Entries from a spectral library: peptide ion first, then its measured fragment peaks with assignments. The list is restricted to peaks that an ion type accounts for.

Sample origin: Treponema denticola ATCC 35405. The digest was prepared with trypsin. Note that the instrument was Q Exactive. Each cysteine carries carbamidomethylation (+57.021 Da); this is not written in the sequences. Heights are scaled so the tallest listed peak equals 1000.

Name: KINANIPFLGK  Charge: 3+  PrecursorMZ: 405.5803
120.081  331 <Imm-F>
129.102  751 <y1-H2O>
130.086  242 <y1-NH3>
147.113  372 <y1>
186.087  232 <internal-NA>
186.123  229 <y2-H2O>
204.134  852 <y2>
217.134  904 <internal-PF-CO>
224.176  156 <b2-H2O>
233.165  191 <internal-FL-CO>
245.128  1000 <internal-PF>
261.159  82 <internal-FL>
281.174  173 <y5 2+>
300.130  123 <internal-NAN>
317.218  702 <y3>
339.203  106 <b3-NH3>
356.230  112 <b3>
358.213  235 <internal-IPF>
399.272  115 <a4>
409.257  92 <b4-H2O>
410.241  89 <b4-NH3>
415.235  80 <internal-PFLG>
427.266  157 <b4>
464.289  352 <y4>
524.282  535 <b5-NH3>
541.310  210 <b5>
561.340  584 <y5>
Est. probability: 99%

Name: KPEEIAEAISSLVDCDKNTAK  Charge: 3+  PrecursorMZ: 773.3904
129.102  1000 <y1-H2O>
130.086  238 <y1-NH3>
147.113  324 <y1>
185.165  391 <internal-LV-CO>
201.087  120 <internal-AE>
201.123  195 <y2-NH3>
213.160  195 <internal-LV>
226.155  165 <b2>
227.102  159 <internal-PE>
328.187  157 <internal-LVD>
356.145  256 <internal-PEE>
433.240  189 <y4>
469.230  134 <internal-PEEI>
561.338  221 <y5>
597.324  148 <b5>
668.362  193 <b6>
669.308  143 <internal-PEEIAE>
797.405  465 <b7>
836.392  266 <y7>
868.440  980 <b8>
951.418  554 <y8>
981.527  184 <b9>
1050.490  401 <y9>
1137.582  134 <b11-H2O>
1250.606  158 <y11>
1337.641  224 <y12>
Est. probability: 99%

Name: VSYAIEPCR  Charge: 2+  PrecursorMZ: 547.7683
136.076  1000 <Imm-Y>
157.133  52 <internal-AI-CO>
158.092  59 <y1-NH3>
159.113  115 <a2>
175.119  254 <y1>
185.128  42 <internal-AI>
187.108  85 <b2>
207.113  107 <internal-YA-CO>
215.139  37 <internal-IE-CO>
223.108  295 <internal-SY-CO>
235.108  75 <internal-YA>
243.133  31 <internal-IE>
251.102  107 <internal-SY>
258.090  52 <internal-PC>
318.123  67 <y2-NH3>
322.140  79 <internal-SYA>
332.160  114 <b3-H2O>
350.171  36 <b3>
415.176  222 <y3-NH3>
432.202  478 <y3>
543.233  55 <y4-H2O>
561.244  162 <y4>
674.329  302 <y5>
745.366  306 <y6>
908.429  145 <y7>
995.461  125 <y8>
Est. probability: 99%

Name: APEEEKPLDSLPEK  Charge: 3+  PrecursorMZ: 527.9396
129.102  1000 <y1-H2O>
130.086  295 <y1-NH3>
141.102  283 <a2>
147.113  360 <y1>
169.097  192 <b2>
258.144  145 <y2-H2O>
276.155  97 <y2>
316.151  74 <internal-LDS>
326.172  166 <internal-PLD>
356.144  105 <internal-PEE>
373.208  774 <y3>
413.204  122 <internal-PLDS>
485.188  90 <internal-PEEE>
573.330  104 <y5>
688.353  128 <y6>
801.437  75 <y7>
898.486  270 <y8>
Est. probability: 99%

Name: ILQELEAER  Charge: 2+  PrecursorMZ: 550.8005
158.092  265 <y1-NH3>
175.119  1000 <y1>
199.180  826 <a2>
215.138  242 <internal-EL-CO>
227.175  193 <b2>
230.114  147 <internal-QE-CO>
243.133  226 <internal-EL>
258.109  165 <internal-QE>
375.199  513 <y3>
428.712  406 <y7-H2O 2+>
504.241  400 <y4>
617.325  618 <y5>
746.367  707 <y6>
856.414  196 <y7-H2O>
857.400  432 <y7-NH3>
874.425  844 <y7>
987.512  263 <y8>
Est. probability: 99%